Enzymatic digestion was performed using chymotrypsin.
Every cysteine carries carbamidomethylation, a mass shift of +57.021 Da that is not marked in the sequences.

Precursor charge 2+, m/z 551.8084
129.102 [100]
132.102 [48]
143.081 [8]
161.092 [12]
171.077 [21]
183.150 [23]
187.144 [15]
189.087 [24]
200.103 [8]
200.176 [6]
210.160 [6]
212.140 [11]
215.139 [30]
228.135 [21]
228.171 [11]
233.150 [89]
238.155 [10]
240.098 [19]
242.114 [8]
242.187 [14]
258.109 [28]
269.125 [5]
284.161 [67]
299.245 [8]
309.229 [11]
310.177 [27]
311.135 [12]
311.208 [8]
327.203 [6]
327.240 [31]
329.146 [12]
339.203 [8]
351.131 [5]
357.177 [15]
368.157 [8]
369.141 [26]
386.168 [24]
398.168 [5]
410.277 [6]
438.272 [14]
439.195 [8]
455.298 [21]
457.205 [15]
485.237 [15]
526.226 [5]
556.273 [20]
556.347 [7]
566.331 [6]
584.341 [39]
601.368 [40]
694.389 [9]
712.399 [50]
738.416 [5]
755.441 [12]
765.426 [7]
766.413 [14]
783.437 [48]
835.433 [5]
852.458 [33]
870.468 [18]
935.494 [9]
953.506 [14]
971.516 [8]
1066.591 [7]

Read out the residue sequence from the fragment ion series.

Taking the precursor at m/z 551.8084 with its charge of 2+, we get a neutral mass of 1101.602 Da.

Reading the b ions from the N-terminus, with a proton (1.007) as the start:
b2 228.171: +227.164 = possibly K + V (order not shown)
b3 327.240: +99.069 = V
b4 455.298: +128.058 = Q
b5 584.341: +129.043 = E
b6 712.399: +128.058 = Q
b7 783.437: +71.038 = A
b8 870.468: +87.031 = S
b9 971.516: +101.048 = T
The gap from the last b ion to the whole peptide (MH+, less water) is 113.08, which corresponds to L/I

What the steps support is <gap 227.164>VQEQASTL; they leave the rest open. Leu and Ile weigh the same, so both are written L.

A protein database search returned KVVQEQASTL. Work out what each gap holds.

- KV: calculated 227.163, observed 227.164
The whole peptide comes to 1101.603 Da, against 1101.602 measured.

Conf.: 99%
What each peak is: 132.10 y1, 233.15 y2, 228.17 b2, 327.24 b3, 455.30 b4, 584.34 b5, 712.40 b6, 783.44 b7, 870.47 b8, 971.52 b9, 215.14 y2-H2O, 210.16 b2-H2O, 309.23 b3-H2O, 438.27 b4-NH3, 566.33 b5-H2O, 284.16 b5-NH3^2, 694.39 b6-H2O, 765.43 b7-H2O, 766.41 b7-NH3, 852.46 b8-H2O, 953.51 b9-H2O, 200.18 a2, 299.25 a3, 556.35 a5, 755.44 a7, 161.09 internal ST-CO, 171.08 internal ST-H2O, 189.09 internal ST, 200.10 internal QA, 228.14 internal VQ, 240.10 internal QE-H2O, 258.11 internal QE, 311.14 internal EQA-H2O, 327.20 internal VVQ, 329.15 internal EQA, 357.18 internal VQE, 368.16 internal QEQ-H2O, 386.17 internal QEQ, 457.21 internal QEQA, 485.24 internal VQEQ